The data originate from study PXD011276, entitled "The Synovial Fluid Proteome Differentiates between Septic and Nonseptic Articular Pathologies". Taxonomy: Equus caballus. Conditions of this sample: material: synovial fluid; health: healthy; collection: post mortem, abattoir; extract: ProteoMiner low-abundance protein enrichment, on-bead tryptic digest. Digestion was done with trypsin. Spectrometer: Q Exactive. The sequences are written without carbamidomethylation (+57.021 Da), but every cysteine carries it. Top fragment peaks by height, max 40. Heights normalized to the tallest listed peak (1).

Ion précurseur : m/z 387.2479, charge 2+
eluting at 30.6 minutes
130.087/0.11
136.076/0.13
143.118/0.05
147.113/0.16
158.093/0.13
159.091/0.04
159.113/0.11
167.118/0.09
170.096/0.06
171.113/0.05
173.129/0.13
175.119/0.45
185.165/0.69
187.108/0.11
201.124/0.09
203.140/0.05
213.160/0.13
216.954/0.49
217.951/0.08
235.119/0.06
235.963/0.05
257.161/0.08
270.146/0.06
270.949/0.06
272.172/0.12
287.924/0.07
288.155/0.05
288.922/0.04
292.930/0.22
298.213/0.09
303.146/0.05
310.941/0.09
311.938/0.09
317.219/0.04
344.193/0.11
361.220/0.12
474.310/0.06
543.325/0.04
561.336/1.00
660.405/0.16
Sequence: LVSISVR [99%]
PTMs: none
Precursor mass error: +0.7 ppm
Protein match: Sushi domain containing 5 (SUSD5, A0A9L0R1M5)
Organism: Equus caballus
Neutral mass: 772.481 Da
Order not shown by the fragments: S3-I4, S5-V6
Marked peaks: 158.093 = y1-NH3, 159.113 = internal-VS-CO, 173.129 = internal-SI-CO, 175.119 = y1, 185.165 = a2, 187.108 = internal-VS, 201.124 = internal-SI, 213.160 = b2, 257.161 = y2-NH3, 270.146 = internal-SIS-H2O, 288.155 = internal-SIS, 344.193 = y3-NH3, 361.220 = y3, 543.325 = y5-H2O, 561.336 = y5, 660.405 = y6